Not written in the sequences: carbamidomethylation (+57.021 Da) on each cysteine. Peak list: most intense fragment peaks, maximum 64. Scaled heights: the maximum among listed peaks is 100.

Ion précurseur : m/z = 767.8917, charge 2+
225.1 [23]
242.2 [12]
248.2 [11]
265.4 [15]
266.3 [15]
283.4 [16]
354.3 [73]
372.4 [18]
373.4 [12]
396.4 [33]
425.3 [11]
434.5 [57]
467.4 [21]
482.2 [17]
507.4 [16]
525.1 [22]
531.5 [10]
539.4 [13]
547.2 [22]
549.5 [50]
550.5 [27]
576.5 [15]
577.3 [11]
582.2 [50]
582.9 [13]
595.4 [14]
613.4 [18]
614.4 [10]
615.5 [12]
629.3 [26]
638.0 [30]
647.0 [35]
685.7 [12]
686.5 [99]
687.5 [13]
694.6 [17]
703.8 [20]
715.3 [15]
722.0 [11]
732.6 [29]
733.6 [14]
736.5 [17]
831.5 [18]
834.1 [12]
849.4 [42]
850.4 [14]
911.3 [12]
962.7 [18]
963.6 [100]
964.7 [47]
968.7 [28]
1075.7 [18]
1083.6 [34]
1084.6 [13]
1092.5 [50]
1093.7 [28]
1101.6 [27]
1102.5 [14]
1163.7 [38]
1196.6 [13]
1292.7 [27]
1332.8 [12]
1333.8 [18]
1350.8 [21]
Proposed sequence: ELEAENYHDIK[+8.0142]R[+10.0083] - 99%
Calculated mass: 1533.7542 Da; Mass error: +9.5 ppm; Explained intensity: 65%; Bond coverage: 9 of 11; Neutral mass: 1533.769 Da; Order not fixed by the main ion series: N6-Y7, I10-K11
Labelled peaks:
225.1 [23] [b2-18]
242.2 [12] [n/a]
248.2 [11] [n/a]
265.4 [15] [n/a]
266.3 [15] [n/a]
283.4 [16] [n/a]
354.3 [73] [b3-18]
372.4 [18] [b3]
373.4 [12] [n/a]
396.4 [33] [n/a]
425.3 [11] [b4-18 or y6(2+)]
434.5 [57] [y3]
467.4 [21] [n/a]
482.2 [17] [n/a]
507.4 [16] [n/a]
525.1 [22] [n/a]
531.5 [10] [y4-18]
539.4 [13] [n/a]
547.2 [22] [y8(2+)]
549.5 [50] [y4]
550.5 [27] [n/a]
576.5 [15] [n/a]
577.3 [11] [n/a]
582.2 [50] [y9(2+)]
582.9 [13] [n/a]
595.4 [14] [n/a]
613.4 [18] [n/a]
614.4 [10] [n/a]
615.5 [12] [n/a]
629.3 [26] [n/a]
638.0 [30] [n/a]
647.0 [35] [y10(2+)]
685.7 [12] [n/a]
686.5 [99] [y5]
687.5 [13] [y5 M+1]
694.6 [17] [n/a]
703.8 [20] [y11(2+)]
715.3 [15] [n/a]
722.0 [11] [n/a]
732.6 [29] [n/a]
733.6 [14] [n/a]
736.5 [17] [n/a]
831.5 [18] [b7-18 or y6-18]
834.1 [12] [n/a]
849.4 [42] [y6 or b7]
850.4 [14] [n/a]
911.3 [12] [n/a]
962.7 [18] [n/a]
963.6 [100] [y7]
964.7 [47] [y7 M+1]
968.7 [28] [b8-18]
1075.7 [18] [y8-17]
1083.6 [34] [b9-18]
1084.6 [13] [b9-18 M+1]
1092.5 [50] [y8]
1093.7 [28] [y8 M+1]
1101.6 [27] [b9]
1102.5 [14] [b9 M+1]
1163.7 [38] [y9]
1196.6 [13] [b10-18]
1292.7 [27] [y10]
1332.8 [12] [b11-18]
1333.8 [18] [b11-17]
1350.8 [21] [b11]

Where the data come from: Sampled organism(s): Mus musculus. Cleavage enzyme: trypsin. Note that the data were acquired on LTQ Orbitrap Velos with CID fragmentation. Low-resolution MS/MS; allow 0.5 m/z on fragment masses.